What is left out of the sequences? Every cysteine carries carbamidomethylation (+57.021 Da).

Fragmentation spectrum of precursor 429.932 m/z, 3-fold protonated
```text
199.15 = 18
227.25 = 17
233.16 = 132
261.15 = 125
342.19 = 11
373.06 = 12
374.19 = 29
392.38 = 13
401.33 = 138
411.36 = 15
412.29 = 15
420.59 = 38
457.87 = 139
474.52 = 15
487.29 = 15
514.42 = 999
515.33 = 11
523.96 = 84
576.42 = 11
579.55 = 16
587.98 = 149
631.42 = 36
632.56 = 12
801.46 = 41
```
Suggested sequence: LFIIPKPGFQK
Confidence in the match: 0.99
Mods: none | Intensity explained: 85% | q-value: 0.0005
Matched peaks: 233.16 a2 | 261.15 b2 | 374.19 b3 | 401.33 y7(2+) | 457.87 y8(2+) | 487.29 b4 | 514.42 y9(2+) | 587.98 y10(2+) | 801.46 y7

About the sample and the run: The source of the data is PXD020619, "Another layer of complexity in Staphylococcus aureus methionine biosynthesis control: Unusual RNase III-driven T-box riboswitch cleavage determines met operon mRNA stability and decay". Species of origin: Staphylococcus aureus subsp. aureus str. Newman. Conditions of this sample: strain: Newman; material: cells; medium: chemically defined medium without methionine; treatment: methionine addition after methionine deprivation; dose: 10 mM methionine. The digestion used trypsin. Expect fragment mass errors of up to 0.5 m/z.